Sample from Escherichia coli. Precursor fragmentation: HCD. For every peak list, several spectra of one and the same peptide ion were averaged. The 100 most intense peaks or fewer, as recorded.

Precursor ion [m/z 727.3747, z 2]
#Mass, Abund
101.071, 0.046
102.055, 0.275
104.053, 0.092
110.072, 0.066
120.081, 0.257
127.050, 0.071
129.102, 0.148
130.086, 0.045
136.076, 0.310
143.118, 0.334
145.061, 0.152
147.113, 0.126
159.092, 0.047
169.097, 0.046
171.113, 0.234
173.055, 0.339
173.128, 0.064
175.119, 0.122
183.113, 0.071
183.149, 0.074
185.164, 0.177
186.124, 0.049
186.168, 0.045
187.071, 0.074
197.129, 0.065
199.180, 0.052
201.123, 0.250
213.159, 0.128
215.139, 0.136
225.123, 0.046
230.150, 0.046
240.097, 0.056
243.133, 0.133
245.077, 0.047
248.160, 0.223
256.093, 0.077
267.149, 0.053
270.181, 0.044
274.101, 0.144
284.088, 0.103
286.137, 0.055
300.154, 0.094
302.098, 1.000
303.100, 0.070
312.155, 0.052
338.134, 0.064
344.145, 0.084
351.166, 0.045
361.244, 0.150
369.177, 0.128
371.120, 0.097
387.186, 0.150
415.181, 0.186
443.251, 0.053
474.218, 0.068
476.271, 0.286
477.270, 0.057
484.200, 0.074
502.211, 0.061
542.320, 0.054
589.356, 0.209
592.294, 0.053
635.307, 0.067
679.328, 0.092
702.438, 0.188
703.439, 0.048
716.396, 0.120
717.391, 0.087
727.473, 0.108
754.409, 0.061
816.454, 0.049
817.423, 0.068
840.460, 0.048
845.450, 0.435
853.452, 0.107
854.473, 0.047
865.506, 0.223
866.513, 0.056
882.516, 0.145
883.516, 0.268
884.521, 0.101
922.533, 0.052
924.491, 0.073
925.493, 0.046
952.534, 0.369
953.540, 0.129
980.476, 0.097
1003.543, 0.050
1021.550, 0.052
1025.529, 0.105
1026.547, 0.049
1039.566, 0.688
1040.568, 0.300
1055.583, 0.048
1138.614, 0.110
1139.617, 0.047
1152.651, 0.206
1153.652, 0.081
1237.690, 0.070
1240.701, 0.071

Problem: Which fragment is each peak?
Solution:
302.098 → b3
1039.566 → y9
952.534 → y8
173.055 → b2
136.076 → Imm-Y
1040.568 → y9 isotope
476.271 → y4
102.055 → Imm-E
201.123 → internal-LS
248.160 → y2
865.506 → y7
589.356 → y5
1152.651 → y10
702.438 → y6
415.181 → b4
145.061 → a2
361.244 → y3
387.186 → a4
129.102 → y1-H2O
274.101 → a3
215.139 → internal-IT
243.133 → internal-EL
953.540 → y8 isotope
147.113 → y1
284.088 → b3-H2O
300.154 → internal-GEL
1153.652 → y10 isotope
187.071 → internal-GE
484.200 → b5-H2O
183.113 → internal-LS-H2O
303.100 → b3 isotope
474.218 → a5
197.129 → internal-IT-H2O
338.134 → internal-SSY
173.128 → internal-LS-CO
502.211 → b5
477.270 → internal-SYLI
866.513 → y7 isotope
443.251 → internal-IDIT
1021.550 → y9-H2O
703.439 → y6 isotope
225.123 → internal-EL-H2O
230.150 → y2-H2O
130.086 → y1-NH3

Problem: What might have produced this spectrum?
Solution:
- N[+0.9840]GELSSYLIDITK | 99%

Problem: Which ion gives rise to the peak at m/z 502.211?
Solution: m/z 502.211 is identified as b5, representing the first 5 residues (NGELS), charge 1+.

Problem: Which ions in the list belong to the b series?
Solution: b2, b3, b4 and b5.